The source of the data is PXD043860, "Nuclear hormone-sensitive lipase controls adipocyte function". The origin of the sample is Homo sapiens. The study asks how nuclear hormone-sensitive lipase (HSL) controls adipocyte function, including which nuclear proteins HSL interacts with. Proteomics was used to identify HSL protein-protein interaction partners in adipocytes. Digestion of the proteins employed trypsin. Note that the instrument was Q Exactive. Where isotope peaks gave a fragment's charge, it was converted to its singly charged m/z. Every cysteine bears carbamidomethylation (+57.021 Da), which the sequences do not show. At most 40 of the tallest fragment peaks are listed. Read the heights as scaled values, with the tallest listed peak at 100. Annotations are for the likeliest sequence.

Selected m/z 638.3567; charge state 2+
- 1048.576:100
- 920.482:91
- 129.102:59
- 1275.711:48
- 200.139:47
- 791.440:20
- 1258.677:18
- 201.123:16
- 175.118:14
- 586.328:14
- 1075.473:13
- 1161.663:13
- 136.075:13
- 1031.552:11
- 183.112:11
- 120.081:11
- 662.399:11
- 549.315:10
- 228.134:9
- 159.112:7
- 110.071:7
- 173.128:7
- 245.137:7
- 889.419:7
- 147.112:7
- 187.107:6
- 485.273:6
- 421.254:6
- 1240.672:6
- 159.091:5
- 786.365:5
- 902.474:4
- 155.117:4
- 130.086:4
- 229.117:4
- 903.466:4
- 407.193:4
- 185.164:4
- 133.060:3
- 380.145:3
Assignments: y1 (175.118); y3 (421.254); y4 (549.315); y5 (662.399); y6 (791.440); y7 (920.482); y8 (1048.576); y9 (1161.663); b2 (228.134); b4 (485.273); y7-H2O (902.474); y8-NH3 (1031.552); a2 (200.139); parent (1275.711); Imm-F (120.081)
Candidate: NLKEELQVFR, 99%
PTMs: none
Elemental formula: C57H94N16O17
Theoretical neutral mass: 1274.6983 Da
Share of listed intensity explained: 63%
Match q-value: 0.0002
Protein: pre-mRNA 3' end processing protein WDR33 (WDR33, Q9C0J8)
Location: 319-328